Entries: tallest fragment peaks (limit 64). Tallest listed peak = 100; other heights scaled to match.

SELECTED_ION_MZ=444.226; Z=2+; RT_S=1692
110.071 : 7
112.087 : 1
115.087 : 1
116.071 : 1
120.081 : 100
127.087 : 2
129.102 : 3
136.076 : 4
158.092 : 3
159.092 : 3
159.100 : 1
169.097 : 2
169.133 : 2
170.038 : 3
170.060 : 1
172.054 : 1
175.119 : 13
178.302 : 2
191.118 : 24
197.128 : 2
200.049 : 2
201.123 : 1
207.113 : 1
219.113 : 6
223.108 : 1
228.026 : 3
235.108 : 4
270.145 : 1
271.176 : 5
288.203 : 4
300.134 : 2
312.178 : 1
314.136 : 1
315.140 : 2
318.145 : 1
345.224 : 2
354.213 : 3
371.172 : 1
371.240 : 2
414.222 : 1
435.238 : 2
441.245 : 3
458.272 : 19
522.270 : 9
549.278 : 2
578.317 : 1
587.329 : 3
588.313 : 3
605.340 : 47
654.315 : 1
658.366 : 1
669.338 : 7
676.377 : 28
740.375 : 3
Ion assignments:
112.09 imm. R-NH3
120.08 imm. F
158.09 y1-NH3
175.12 y1
191.12 a2
207.11 int(FS-CO)
219.11 b2
235.11 int(FS)
271.18 y2-NH3
288.20 y2
371.24 y3-CH4SO
435.24 y3
458.27 y4-CH4SO
522.27 y4
605.34 y5-CH4SO
669.34 y5
676.38 y6-CH4SO
740.38 y6
Top candidate: FAFSM[Oxidation]IR
Estimated confidence: almost certain, 99%
Modifications: oxidation on M5; Chemical formula: C41H62N10O10S; Backbone bonds with an ion: 6 of 6; Precursor neutral mass: 886.437 Da; Order taken from the database: none

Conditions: Sample source (organism): Scylla paramamosain. Digested with trypsin. Instrument used: Orbitrap Fusion Lumos. Fragmentation used: HCD.